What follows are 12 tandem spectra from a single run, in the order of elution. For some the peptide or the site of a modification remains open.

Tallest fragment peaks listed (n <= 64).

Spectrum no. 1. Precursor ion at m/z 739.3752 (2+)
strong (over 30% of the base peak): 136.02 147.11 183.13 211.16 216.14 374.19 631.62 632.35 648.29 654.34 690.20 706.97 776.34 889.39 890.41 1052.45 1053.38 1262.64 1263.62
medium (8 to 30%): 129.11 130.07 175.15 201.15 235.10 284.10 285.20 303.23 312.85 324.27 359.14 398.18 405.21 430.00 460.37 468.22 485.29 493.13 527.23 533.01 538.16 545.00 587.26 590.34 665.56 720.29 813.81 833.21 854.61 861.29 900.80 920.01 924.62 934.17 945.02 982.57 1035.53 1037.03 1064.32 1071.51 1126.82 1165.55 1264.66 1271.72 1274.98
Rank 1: SQPIYIQYSNHK
P(correct): 0.99
Identified fragments:
m/z 147.11: y1
m/z 284.10: y2
m/z 398.18: y3
m/z 485.29: y4
m/z 648.29: y5
m/z 776.34: y6
m/z 889.39: y7
m/z 1052.45: y8
m/z 1165.55: y9
m/z 1262.64: y10
m/z 216.14: b2
m/z 129.11: y1-18
m/z 468.22: y4-17
m/z 285.20: a3
m/z 136.02: immonium Y

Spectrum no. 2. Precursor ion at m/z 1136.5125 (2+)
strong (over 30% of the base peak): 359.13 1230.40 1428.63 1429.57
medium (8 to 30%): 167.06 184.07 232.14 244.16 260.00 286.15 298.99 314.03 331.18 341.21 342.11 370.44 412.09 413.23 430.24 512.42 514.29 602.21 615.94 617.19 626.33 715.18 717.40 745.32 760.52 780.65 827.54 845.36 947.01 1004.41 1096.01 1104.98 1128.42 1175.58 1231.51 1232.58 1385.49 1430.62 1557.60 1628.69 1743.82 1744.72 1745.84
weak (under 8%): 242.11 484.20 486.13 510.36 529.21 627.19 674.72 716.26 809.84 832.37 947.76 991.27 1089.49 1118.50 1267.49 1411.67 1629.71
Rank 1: QMVAVDAEPTPETADDAQNNR
P(correct): 0.99
Identified fragments:
m/z 602.21: y5
m/z 717.40: y6
m/z 832.37: y7
m/z 1004.41: y9
m/z 1230.40: y11
m/z 615.94: y11(2+)
m/z 1428.63: y13
m/z 1557.60: y14
m/z 1628.69: y15
m/z 1743.82: y16
m/z 260.00: b2
m/z 359.13: b3
m/z 430.24: b4
m/z 529.21: b5
m/z 715.18: b7
m/z 514.29: y4-17
m/z 1411.67: y13-17
m/z 242.11: b2-18
m/z 341.21: b3-18
m/z 342.11: b3-17
m/z 412.09: b4-18
m/z 413.23: b4-17
m/z 512.42: b5-17
m/z 626.33: b6-18
m/z 232.14: a2
m/z 331.18: a3
m/z 716.26: b7 iso1
m/z 1231.51: y11 iso1
m/z 1629.71: y15 iso1
m/z 1744.72: y16 iso1

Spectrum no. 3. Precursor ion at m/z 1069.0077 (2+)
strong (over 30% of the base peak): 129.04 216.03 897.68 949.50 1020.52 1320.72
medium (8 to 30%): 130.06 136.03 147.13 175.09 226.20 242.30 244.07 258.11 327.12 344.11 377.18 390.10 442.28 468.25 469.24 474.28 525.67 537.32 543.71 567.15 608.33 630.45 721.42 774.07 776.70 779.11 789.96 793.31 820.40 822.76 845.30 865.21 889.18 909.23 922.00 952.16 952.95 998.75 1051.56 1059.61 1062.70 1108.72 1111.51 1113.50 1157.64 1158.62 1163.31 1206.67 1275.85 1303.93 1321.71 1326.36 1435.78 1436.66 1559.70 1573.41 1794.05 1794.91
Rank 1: SQQPNFDYHAEVLAFSQR
P(correct): 0.99
Identified fragments:
m/z 175.09: y1
m/z 390.10: y3
m/z 537.32: y4
m/z 608.33: y5
m/z 721.42: y6
m/z 820.40: y7
m/z 949.50: y8
m/z 1020.52: y9
m/z 1157.64: y10
m/z 1320.72: y11
m/z 1435.78: y12
m/z 897.68: y15(2+)
m/z 216.03: b2
m/z 344.11: b3
m/z 327.12: b3-17
m/z 136.03: immonium Y
m/z 1321.71: y11 iso1
m/z 1436.66: y12 iso1

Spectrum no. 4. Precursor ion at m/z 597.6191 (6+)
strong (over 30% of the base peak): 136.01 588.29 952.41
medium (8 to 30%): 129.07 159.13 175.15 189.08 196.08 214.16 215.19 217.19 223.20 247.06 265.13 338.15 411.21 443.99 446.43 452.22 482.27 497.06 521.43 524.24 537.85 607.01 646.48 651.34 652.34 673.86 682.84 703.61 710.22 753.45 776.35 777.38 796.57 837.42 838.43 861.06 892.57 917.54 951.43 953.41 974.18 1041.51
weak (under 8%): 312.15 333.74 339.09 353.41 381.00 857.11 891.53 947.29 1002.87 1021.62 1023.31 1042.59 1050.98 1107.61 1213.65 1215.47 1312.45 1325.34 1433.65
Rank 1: EYYSEADASHCIHQILESVNHIHQHDIVHR
P(correct): 0.99
Identified fragments:
m/z 175.15: y1
m/z 312.15: y2
m/z 411.21: y3
m/z 524.24: y4
m/z 776.35: y6
m/z 1041.51: y8
m/z 521.43: y8(2+)
m/z 646.48: y10(2+)
m/z 703.61: y11(2+)
m/z 796.57: y13(2+)
m/z 861.06: y14(2+)
m/z 917.54: y15(2+)
m/z 974.18: y16(2+)
m/z 265.13: a2
m/z 136.01: immonium Y
m/z 1042.59: y8 iso1

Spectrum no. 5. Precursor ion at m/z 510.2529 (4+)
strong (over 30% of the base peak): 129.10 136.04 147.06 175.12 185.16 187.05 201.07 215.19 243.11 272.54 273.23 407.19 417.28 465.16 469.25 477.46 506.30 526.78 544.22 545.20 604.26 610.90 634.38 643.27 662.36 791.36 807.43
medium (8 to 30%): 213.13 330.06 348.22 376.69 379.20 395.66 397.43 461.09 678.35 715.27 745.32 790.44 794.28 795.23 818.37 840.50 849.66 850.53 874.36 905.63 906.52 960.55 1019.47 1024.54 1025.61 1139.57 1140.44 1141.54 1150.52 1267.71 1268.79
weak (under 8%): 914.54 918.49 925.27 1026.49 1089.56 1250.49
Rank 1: GM(ox)VVRQMMWLMDHIFK
P(correct): 0.60
Competing matches: GMVVRQM(ox)MWLMDHIFK, 0.30
Same sequence; the site is what is uncertain.
Identified fragments for the first candidate:
m/z 147.06: y1
m/z 407.19: y3
m/z 544.22: y4
m/z 330.06: y5(2+)
m/z 790.44: y6
m/z 395.66: y6(2+)
m/z 1089.56: y8
m/z 610.90: y9(2+)
m/z 129.10: y1-18
m/z 807.43: b13-18(2+)
m/z 818.37: b7 or y12(2+)

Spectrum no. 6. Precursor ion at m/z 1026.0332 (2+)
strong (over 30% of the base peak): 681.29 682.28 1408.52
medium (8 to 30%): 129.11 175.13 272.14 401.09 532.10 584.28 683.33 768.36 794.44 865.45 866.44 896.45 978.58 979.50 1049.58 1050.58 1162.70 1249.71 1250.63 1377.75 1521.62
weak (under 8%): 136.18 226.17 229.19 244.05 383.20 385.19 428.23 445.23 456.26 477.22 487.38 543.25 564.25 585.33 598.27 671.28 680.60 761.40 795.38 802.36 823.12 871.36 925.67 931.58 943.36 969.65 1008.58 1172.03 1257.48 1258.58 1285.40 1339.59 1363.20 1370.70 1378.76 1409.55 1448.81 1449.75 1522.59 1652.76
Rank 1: MPSESAAQSLALALPPPQSR
P(correct): 0.99
Identified fragments:
m/z 175.13: y1
m/z 487.38: y4
m/z 584.28: y5
m/z 681.29: y6
m/z 794.44: y7
m/z 865.45: y8
m/z 978.58: y9
m/z 1049.58: y10
m/z 1162.70: y11
m/z 1249.71: y12
m/z 1377.75: y13
m/z 1448.81: y14
m/z 229.19: b2
m/z 445.23: b4
m/z 532.10: b5
m/z 802.36: b8
m/z 1257.48: b13
m/z 1370.70: b14
m/z 244.05: y2-18
m/z 871.36: b9-18
m/z 682.28: y6 iso1
m/z 795.38: y7 iso1
m/z 866.44: y8 iso1
m/z 1250.63: y12 iso1
m/z 1378.76: y13 iso1

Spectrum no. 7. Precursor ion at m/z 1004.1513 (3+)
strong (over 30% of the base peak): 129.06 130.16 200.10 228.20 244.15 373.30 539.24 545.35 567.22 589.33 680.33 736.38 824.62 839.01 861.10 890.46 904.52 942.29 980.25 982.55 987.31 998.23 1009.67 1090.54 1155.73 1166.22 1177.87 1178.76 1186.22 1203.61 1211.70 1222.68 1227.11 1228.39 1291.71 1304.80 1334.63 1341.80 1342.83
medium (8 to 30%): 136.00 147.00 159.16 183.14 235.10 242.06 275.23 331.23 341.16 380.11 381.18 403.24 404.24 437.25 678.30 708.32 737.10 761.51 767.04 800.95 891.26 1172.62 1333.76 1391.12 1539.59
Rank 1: ADSGVHLSVIDDSNEHMLTVWDWQKK
P(correct): 0.98
Identified fragments:
m/z 147.00: y1
m/z 275.23: y2
m/z 403.24: y3
m/z 589.33: y4
m/z 890.46: y6
m/z 1090.54: y8
m/z 1203.61: y9
m/z 1334.63: y10
m/z 736.38: y11(2+)
m/z 800.95: y12(2+)
m/z 678.30: y16(3+)
m/z 1166.22: y19(2+)
m/z 1222.68: y20(2+)
m/z 861.10: y21(3+)
m/z 942.29: y24(3+)
m/z 331.23: b4
m/z 567.22: b6
m/z 680.33: b7
m/z 341.16: b7(2+)
m/z 1539.59: b15
m/z 839.01: b16(2+)
m/z 904.52: b17(2+)
m/z 1211.70: b22(2+)
m/z 1304.80: b23(2+)
m/z 129.06: y1-18
m/z 761.51: b15-18(2+)
m/z 998.23: precursor-18(3+)
m/z 159.16: immonium W

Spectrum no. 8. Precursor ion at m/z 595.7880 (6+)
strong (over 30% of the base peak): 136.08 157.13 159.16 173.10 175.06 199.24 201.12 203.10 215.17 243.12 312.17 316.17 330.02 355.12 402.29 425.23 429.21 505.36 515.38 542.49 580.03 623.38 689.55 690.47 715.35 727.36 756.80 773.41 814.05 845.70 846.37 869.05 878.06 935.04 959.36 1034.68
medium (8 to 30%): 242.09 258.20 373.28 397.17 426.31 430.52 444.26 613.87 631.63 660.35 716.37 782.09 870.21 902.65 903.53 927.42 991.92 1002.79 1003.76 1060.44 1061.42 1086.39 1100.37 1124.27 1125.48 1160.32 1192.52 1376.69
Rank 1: MALIQMGSVEEAIESLIELHNHDM(ox)GENHHLR
P(correct): 0.98
Identified fragments:
m/z 175.06: y1
m/z 425.23: y3
m/z 505.36: y8(2+)
m/z 756.80: y12(2+)
m/z 878.06: y14(2+)
m/z 623.38: y15(3+)
m/z 1034.68: y17(2+)
m/z 203.10: b2
m/z 316.17: b3
m/z 429.21: b4
m/z 373.28: b7(2+)
m/z 1060.44: b10
m/z 1003.76: b27(3+)
m/z 157.13: y1-18
m/z 727.36: b7-18
m/z 660.35: a6
m/z 903.53: b24(3+) or a9

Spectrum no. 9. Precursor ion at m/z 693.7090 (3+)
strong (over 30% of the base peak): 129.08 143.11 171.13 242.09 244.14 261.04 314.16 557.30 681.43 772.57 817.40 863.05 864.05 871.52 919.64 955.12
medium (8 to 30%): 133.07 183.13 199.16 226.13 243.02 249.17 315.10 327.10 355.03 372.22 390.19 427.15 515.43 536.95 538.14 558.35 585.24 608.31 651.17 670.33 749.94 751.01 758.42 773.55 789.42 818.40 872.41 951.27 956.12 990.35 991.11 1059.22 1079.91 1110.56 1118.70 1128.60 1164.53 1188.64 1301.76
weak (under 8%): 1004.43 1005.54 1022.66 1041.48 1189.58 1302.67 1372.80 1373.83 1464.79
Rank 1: VAALFTDLREEILAFENK
P(correct): 0.99
Identified fragments:
m/z 261.04: y2
m/z 390.19: y3
m/z 608.31: y5
m/z 681.43: y11(2+)
m/z 789.42: y13(2+)
m/z 863.05: y14(2+)
m/z 919.64: y15(2+)
m/z 955.12: y16(2+)
m/z 990.35: y17(2+)
m/z 171.13: b2
m/z 242.09: b3
m/z 355.03: b4
m/z 129.08: y1-18
m/z 372.22: y3-18
m/z 817.40: y7-17
m/z 585.24: b6-18
m/z 143.11: a2
m/z 327.10: a4
m/z 818.40: y7-17 iso1

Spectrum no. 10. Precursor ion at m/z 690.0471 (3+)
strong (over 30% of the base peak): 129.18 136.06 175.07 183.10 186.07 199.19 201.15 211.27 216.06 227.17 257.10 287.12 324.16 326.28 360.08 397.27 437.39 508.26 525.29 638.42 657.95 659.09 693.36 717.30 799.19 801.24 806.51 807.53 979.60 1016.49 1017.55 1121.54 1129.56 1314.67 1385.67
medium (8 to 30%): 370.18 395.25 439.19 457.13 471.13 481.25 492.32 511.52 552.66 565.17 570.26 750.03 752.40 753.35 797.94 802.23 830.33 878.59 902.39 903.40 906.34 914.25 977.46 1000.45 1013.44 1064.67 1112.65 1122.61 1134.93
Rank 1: MDPLLIAGQINTYIQHIK
P(correct): 0.99
Identified fragments:
m/z 397.27: y3
m/z 199.19: y3(2+)
m/z 525.29: y4
m/z 638.42: y5
m/z 801.24: y6
m/z 902.39: y7
m/z 1016.49: y8
m/z 1129.56: y9
m/z 565.17: y9(2+)
m/z 1314.67: y11
m/z 657.95: y11(2+)
m/z 1385.67: y12
m/z 693.36: y12(2+)
m/z 750.03: y13(2+)
m/z 806.51: y14(2+)
m/z 457.13: b4
m/z 570.26: b5
m/z 1112.65: y9-17
m/z 439.19: b4-18 or y11(3+)
m/z 797.94: y14-17(2+) or y14-18(2+)
m/z 136.06: immonium Y
m/z 1017.55: y8 iso1

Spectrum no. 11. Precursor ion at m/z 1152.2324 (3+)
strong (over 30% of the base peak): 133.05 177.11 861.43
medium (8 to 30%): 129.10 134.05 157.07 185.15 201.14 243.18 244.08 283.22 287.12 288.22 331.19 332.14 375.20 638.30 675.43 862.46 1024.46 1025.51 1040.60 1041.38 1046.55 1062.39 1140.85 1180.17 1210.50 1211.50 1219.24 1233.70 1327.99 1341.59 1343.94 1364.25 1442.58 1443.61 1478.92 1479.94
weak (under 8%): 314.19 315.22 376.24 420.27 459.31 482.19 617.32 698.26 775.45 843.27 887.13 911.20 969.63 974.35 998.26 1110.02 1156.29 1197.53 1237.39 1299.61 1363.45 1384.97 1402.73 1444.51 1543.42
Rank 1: AIANECQANFISIKGPELLTM(ox)WFGESEANVR
P(correct): 0.75
Competing matches: AIANECQANFISIKGPELLTMW(ox)FGESEANVR, 0.10
Same sequence; the site is what is uncertain.
Identified fragments for the first candidate:
m/z 459.31: y4
m/z 675.43: y6
m/z 861.43: y8
m/z 1341.59: y11
m/z 1442.58: y12
m/z 1040.60: y18(2+)
m/z 1140.85: y20(2+)
m/z 1197.53: y21(2+)
m/z 1327.99: y23(2+)
m/z 1363.45: y24(2+)
m/z 1478.92: y26(2+)
m/z 1543.42: y27(2+)
m/z 185.15: b2
m/z 1062.39: b10
m/z 843.27: y8-18
m/z 482.19: b5-17
m/z 998.26: b19-18(2+)
m/z 157.07: a2 or y1-18
m/z 862.46: y8 iso1
m/z 1443.61: y12 iso1

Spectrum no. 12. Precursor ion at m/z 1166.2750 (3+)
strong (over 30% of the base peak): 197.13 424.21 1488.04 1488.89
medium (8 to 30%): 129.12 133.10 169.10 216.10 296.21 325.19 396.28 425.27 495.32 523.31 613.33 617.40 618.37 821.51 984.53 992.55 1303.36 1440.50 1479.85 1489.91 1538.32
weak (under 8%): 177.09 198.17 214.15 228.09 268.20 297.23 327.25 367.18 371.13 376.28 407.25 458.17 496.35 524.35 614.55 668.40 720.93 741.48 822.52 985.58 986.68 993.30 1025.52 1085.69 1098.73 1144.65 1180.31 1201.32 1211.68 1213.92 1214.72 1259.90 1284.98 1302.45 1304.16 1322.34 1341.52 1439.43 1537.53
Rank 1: AGVPVVPGTDSPISCLTEAKEFSNIYGFPIIFK
P(correct): 0.90
Identified fragments:
m/z 407.25: y3
m/z 617.40: y5
m/z 821.51: y7
m/z 984.53: y8
m/z 1211.68: y10
m/z 1439.43: y26(2+)
m/z 1488.04: y27(2+)
m/z 992.55: y27(3+)
m/z 228.09: b3
m/z 325.19: b4
m/z 424.21: b5
m/z 523.31: b6
m/z 1440.50: b28(2+)
m/z 1488.89: b29(2+)
m/z 396.28: a5
m/z 495.32: a6
m/z 129.12: b2 or y1-18
m/z 425.27: b5 iso1
m/z 524.35: b6 iso1
m/z 618.37: y5 iso1
m/z 822.52: y7 iso1
m/z 985.58: y8 iso1

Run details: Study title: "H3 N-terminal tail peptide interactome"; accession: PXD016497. The sample was taken from Xenopus laevis. The protein sample was treated with trypsin for digestion. The instrument in this experiment was Orbitrap Fusion; ions were fragmented by HCD. MS2 resolution: low (0.5 m/z tolerance).